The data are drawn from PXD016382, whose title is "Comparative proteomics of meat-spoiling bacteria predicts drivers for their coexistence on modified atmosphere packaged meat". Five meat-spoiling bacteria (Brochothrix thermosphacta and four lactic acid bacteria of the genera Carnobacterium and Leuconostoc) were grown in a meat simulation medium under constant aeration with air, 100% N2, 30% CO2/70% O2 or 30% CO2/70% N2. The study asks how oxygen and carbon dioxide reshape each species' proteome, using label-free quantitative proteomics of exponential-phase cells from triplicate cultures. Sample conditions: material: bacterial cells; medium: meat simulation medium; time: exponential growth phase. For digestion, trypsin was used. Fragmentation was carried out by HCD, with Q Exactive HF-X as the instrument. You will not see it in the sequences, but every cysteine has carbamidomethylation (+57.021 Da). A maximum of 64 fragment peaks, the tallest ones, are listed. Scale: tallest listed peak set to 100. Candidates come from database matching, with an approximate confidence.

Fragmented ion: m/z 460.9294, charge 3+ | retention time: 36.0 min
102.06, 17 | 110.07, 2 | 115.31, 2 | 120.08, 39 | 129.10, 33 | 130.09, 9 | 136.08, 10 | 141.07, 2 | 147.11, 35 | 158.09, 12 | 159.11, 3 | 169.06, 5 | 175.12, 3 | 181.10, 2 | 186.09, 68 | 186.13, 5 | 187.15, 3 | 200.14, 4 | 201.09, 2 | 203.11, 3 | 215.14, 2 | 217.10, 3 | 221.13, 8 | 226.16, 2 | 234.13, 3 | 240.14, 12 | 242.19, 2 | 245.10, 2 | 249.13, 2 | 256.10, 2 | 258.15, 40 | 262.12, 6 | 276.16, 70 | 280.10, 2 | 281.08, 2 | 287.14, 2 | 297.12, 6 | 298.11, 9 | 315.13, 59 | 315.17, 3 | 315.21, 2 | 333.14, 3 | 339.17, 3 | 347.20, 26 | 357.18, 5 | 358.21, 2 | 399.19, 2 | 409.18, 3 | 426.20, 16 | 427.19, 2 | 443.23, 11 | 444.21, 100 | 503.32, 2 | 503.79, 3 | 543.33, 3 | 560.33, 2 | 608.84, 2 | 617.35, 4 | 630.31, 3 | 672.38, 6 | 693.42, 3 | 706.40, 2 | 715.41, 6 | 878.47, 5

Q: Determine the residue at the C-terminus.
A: K = lysine.

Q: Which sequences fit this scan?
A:
* FNIKYPDKVEK | 99%

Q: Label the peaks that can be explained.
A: 102.06 is immonium E | 120.08 is immonium F | 129.10 is y1-H2O | 130.09 is y1-NH3 | 136.08 is immonium Y | 147.11 is y1 | 234.13 is a2 | 245.10 is b2-NH3 | 258.15 is y2-H2O | 262.12 is b2 | 276.16 is y2 | 358.21 is y6^2 | 503.32 is y4 | 503.79 is y8^2 | 560.33 is y9^2 | 608.84 is y10-NH3^2 | 617.35 is y10^2 | 715.41 is y6 | 878.47 is y7

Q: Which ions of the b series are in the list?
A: b2.

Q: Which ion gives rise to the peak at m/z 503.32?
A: m/z 503.32 represents y4, namely the last 4 residues (KVEK), charge 1+.

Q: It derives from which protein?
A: Lipoprotein (CNY62_09965, A0A1D2LFS4, Brochothrix thermosphacta), residues 74 to 84.